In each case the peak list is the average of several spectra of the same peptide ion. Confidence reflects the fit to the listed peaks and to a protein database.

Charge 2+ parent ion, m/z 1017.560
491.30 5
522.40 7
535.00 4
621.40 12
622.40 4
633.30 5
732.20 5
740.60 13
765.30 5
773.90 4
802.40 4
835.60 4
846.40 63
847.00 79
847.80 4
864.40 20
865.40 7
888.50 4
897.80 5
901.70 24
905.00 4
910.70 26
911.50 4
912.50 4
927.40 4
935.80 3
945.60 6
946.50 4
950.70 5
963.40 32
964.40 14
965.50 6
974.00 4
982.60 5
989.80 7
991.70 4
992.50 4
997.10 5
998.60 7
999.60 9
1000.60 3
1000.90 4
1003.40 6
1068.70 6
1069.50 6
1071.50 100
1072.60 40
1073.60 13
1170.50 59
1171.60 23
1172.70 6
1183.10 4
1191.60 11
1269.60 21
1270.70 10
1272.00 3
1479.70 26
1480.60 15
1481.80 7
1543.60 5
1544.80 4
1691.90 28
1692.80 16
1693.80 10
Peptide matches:
* TLQPDPIVVPGDVIVSAEGK (prob. 90%)
Mods: none; Share of listed intensity explained: 62%; Cleavages seen: 8 of 19; Residues whose order the peaks leave open: T1-L2, P4-D5, P6-I7, P10-D12, V13-V15, S16-K20
Marked peaks:
mz,ion
491.30,y5+
740.60,y15++
765.30,b7+
802.40,y8+
846.40,b8-H2O+ or y17++
864.40,b8+
865.40,b8+ iso1
910.70,y18++
963.40,b9+
964.40,b9+ iso1
1071.50,y11+
1072.60,y11+ iso1
1170.50,y12+
1171.60,y12+ iso1
1269.60,y13+
1270.70,y13+ iso1
1479.70,y15+
1480.60,y15+ iso1
1691.90,y17+
1692.80,y17+ iso1

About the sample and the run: Organism: Rattus norvegicus. Dissociation method: CID. Fragment masses are of low resolution, good to about 0.5 m/z.